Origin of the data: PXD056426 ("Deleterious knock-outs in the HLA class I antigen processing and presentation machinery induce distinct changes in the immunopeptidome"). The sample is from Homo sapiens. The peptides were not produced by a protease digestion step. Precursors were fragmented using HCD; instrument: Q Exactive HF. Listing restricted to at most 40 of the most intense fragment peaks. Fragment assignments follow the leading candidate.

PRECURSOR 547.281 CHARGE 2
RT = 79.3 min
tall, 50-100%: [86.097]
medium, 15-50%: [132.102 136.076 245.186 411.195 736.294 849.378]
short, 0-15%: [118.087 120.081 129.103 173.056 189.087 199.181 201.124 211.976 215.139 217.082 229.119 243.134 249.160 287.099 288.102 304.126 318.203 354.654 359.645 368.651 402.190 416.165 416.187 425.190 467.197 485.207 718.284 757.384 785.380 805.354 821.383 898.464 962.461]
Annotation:
132.102	y1 +L
245.186	y2 +L
217.082	b2 +SE
736.294	b6
368.651	b6++
849.378	b7 +L
425.190	b7++
962.461	b8 +L
718.284	b6-H2O
359.645	b6-H2O++
785.380	b7-CH4SO
416.187	b7-H2O++
898.464	b8-CH4SO
189.087	a2
821.383	a7
215.139	TL internal
86.097	L/I immonium
Best match: SEDRM[+15.9949]TLLL
Match confidence: strong
Competing matches: none found
Modifications: oxidation on M5
Chemical formula: C45H80N12O17S
Monoisotopic mass: 1092.5485 Da
Backbone bonds with an ion: 4 of 8
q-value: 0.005
Protein: Centromere protein H (CENPH, Q9H3R5)
Location: 36-44
Order not fixed by the main ion series: S1-E2, D3-T6